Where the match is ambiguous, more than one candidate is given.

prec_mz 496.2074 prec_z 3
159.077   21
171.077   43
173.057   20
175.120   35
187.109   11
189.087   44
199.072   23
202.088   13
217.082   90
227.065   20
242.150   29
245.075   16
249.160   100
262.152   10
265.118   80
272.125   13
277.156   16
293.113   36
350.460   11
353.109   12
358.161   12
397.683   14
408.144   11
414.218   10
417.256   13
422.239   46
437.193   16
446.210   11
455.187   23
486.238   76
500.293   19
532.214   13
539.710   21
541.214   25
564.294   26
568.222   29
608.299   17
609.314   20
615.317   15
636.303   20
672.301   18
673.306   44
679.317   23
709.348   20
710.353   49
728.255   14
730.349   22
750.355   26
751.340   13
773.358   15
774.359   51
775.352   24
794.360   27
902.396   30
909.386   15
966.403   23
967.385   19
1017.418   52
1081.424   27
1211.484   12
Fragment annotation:
ion	m/z
a2	249.160
y1	175.120
y7-CH4SO	902.396
y5	794.360
y8	1081.424
y3	564.294
y8++	541.214
y4	679.317
y6++	455.187
y7	966.403
y5-CH4SO	730.349
y3-CH4SO	500.293
b2	277.156
y6	909.386
y5++	397.683
y2	417.256
y8-H2O++	532.214
internal YED	408.144
Suggested sequence: IYEDGDDDM[+15.9949]K[+114.0429]R (confidence 99%)
Formula: C59H91N17O26S
Theoretical neutral mass: 1485.6042 Da
Protein match: Calcyclin-binding protein (CACYBP, Q9HB71)
Precursor neutral mass: 1485.600 Da

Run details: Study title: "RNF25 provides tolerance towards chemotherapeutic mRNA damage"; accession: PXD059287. Species of origin: Homo sapiens. Sample details: strain: HAP1; material: cells; dose: 5 µM; time: 4 hours; extract: diGly (ubiquitin remnant) peptide enrichment. Protein cleavage by trypsin. Fragment spectra were generated by HCD and measured on Q Exactive Plus.